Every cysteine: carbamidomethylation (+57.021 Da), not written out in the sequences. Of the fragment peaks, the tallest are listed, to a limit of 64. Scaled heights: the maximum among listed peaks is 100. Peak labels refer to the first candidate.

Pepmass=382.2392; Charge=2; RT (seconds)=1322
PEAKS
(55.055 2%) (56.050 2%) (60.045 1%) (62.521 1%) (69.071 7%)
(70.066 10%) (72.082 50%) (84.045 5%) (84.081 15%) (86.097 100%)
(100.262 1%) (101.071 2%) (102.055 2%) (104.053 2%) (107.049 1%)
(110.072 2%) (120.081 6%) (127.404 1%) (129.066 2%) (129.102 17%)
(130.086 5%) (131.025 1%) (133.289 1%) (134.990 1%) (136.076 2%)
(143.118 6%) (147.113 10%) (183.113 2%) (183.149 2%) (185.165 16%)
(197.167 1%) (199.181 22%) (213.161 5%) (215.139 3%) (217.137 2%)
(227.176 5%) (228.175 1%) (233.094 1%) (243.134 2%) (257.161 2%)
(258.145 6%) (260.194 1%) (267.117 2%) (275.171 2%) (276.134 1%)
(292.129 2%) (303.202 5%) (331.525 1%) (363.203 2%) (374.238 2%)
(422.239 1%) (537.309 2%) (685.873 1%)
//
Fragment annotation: 147.113 y1+ +K, 303.202 y3+ +GV, 374.238 y4+ +A, 537.309 y5+ +Y, 227.176 b2+ +IL, 129.102 y1-H2O+, 130.086 y1-NH3+, 199.181 a2+, 101.071 int(AG-CO), 129.066 int(AG), 292.129 int(YAG), 72.082 imm(V), 84.081 imm(K-NH3), 86.097 imm(L/I), 136.076 imm(Y)
Assignment: ILYAGVK
Probability correct: 0.85
PTMs: none
Elemental formula: C37H62N8O9
Theoretical neutral mass: 762.4640 Da
Precursor error: -0.2 ppm
Bond coverage: 4 of 6
Precursor neutral mass: 762.464 Da
Stretches of unproven order: G5-V6

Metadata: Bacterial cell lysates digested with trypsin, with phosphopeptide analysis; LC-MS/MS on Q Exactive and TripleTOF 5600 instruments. The proteins had been digested by trypsin.